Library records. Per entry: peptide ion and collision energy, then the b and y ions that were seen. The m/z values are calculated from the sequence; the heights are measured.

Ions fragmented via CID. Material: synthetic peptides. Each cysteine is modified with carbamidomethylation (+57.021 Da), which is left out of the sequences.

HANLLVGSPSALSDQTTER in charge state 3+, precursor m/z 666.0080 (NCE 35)
304.162 : 11% y2
323.146 : 1% b3
324.695 : 6% b6++
353.206 : 5% b7++
396.722 : 12% b8++
405.209 : 19% y3
418.691 : 5% y7++
436.230 : 10% b4
445.248 : 2% b9++
475.233 : 10% y8++
488.764 : 7% b10++
506.257 : 30% y4
510.751 : 5% y9++
524.283 : 18% b11++
549.314 : 20% b5
580.825 : 84% b12++
602.794 : 80% y11++
624.341 : 68% b13++
634.315 : 17% y5
646.310 : 5% y12++
648.383 : 58% b6
674.821 : 2% y13++
681.854 : 4% b14++
705.404 : 12% b7
724.355 : 5% y14++
745.884 : 14% b15++
749.342 : 58% y6
792.436 : 58% b8
796.407 : 28% b16++
836.374 : 100% y7
837.439 : 44% y16++
846.931 : 15% b17++
894.460 : 2% y17++
911.453 : 20% b18++
949.458 : 36% y8
976.521 : 5% b10
1020.496 : 7% y9
1047.558 : 19% b11
1107.528 : 4% y10
1160.642 : 6% b12
1204.580 : 9% y11
1348.634 : 2% y13

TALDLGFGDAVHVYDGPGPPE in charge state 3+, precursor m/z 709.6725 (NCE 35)
245.113 : 16% y2
286.176 : 2% b3
342.166 : 31% y3
399.187 : 2% y4
401.203 : 4% b4
496.240 : 14% y5
514.287 : 9% b5
534.243 : 3% y10++
553.262 : 12% y6
571.309 : 9% b6
583.777 : 4% y11++
599.299 : 6% b12++
619.296 : 3% y12++
648.833 : 13% b13++
668.289 : 9% y7
676.810 : 11% y13++
718.377 : 5% b7
730.364 : 7% b14++
775.398 : 4% b8
778.854 : 8% y15++
787.878 : 9% b15++
807.365 : 15% y16++
816.389 : 19% b16++
831.352 : 5% y8
863.907 : 5% y17++
864.915 : 12% b17++
890.425 : 8% b9
893.426 : 100% b18++
921.421 : 14% y18++
930.420 : 4% y9
941.952 : 58% b19++
961.463 : 3% b10
977.963 : 19% y19++
990.479 : 18% b20++
1013.481 : 3% y20++
1060.531 : 3% b11
1067.479 : 1% y10
1556.702 : 1% y15

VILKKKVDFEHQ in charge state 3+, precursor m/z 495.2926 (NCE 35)
147.076 : 3% y1
213.160 : 8% b2
284.135 : 3% y2
326.244 : 1% b3
355.768 : 7% b6++
405.302 : 5% b7++
413.178 : 2% y3
451.722 : 8% y7++
454.339 : 2% b4
462.816 : 33% b8++
515.769 : 8% y8++
536.350 : 1% b9++
560.246 : 10% y4
579.817 : 14% y9++
582.434 : 2% b5
600.871 : 14% b10++
636.359 : 72% y10++
669.401 : 100% b11++
675.273 : 7% y5
692.901 : 14% y11++
774.342 : 5% y6
902.437 : 2% y7
1030.532 : 3% y8

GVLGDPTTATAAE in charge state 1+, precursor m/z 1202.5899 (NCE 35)
442.230 : 2% b5
563.267 : 2% y6
640.330 : 12% b7
741.378 : 20% b8
761.368 : 56% y8
812.415 : 54% b9
876.395 : 3% y9
913.463 : 37% b10
933.416 : 9% y10
984.500 : 92% b11
1046.500 : 22% y11
1055.537 : 100% b12

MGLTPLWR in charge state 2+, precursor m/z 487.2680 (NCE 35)
175.119 : 1% y1
189.069 : 9% b2
286.171 : 4% y4++
302.153 : 20% b3
336.695 : 1% y5++
361.198 : 2% y2
393.237 : 3% y6++
403.201 : 35% b4
474.282 : 1% y3
571.335 : 100% y4
613.338 : 1% b6
672.383 : 45% y5
785.467 : 10% y6
799.417 : 2% b7
842.488 : 22% y7

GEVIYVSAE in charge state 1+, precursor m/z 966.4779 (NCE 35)
399.224 : 2% b4
405.198 : 2% y4
562.287 : 19% b5
568.261 : 12% y5
661.356 : 87% b6
681.345 : 7% y6
748.388 : 43% b7
780.414 : 2% y7
819.425 : 100% b8
909.456 : 2% y8